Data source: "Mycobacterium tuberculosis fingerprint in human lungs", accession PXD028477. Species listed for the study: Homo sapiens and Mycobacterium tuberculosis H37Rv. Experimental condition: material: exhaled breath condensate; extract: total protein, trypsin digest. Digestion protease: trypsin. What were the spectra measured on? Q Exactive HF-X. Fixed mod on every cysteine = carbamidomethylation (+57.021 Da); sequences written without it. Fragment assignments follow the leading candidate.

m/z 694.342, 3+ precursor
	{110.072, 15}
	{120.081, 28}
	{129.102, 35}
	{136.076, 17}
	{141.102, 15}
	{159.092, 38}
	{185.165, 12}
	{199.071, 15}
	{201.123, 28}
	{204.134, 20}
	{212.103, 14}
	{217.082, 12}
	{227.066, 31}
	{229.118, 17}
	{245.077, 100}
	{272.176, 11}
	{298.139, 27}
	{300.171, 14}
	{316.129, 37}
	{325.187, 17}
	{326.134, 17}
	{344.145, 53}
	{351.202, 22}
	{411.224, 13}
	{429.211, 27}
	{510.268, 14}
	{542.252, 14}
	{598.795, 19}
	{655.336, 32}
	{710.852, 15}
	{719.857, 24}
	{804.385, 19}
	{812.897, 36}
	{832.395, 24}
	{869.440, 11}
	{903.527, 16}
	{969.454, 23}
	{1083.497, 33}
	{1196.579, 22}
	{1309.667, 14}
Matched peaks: 204.13 -> y2, 351.20 -> y3, 832.40 -> y7, 969.45 -> y8, 1083.50 -> y9, 542.25 -> y9^2+, 1196.58 -> y10, 598.80 -> y10^2+, 1309.67 -> y11, 655.34 -> y11^2+, 719.86 -> y12^2+, 812.90 -> y13^2+, 869.44 -> y14^2+, 245.08 -> b2, 344.15 -> b3, 129.10 -> y1-18, 710.85 -> y12-18^2+, 804.39 -> y13-17^2+, 227.07 -> b2-18, 326.13 -> b3-18, 217.08 -> a2, 272.18 -> internal IW-28, 300.17 -> internal IW, 316.13 -> internal WE, 429.21 -> internal IWE, 110.07 -> immonium H, 120.08 -> immonium F, 159.09 -> immonium W
Putative IDs:
1. EDVIWELLNHAQEH[Oxidation]FGK (confidence 70%)
2. other (confidence 30%)
Measured neutral mass: 2080.004 Da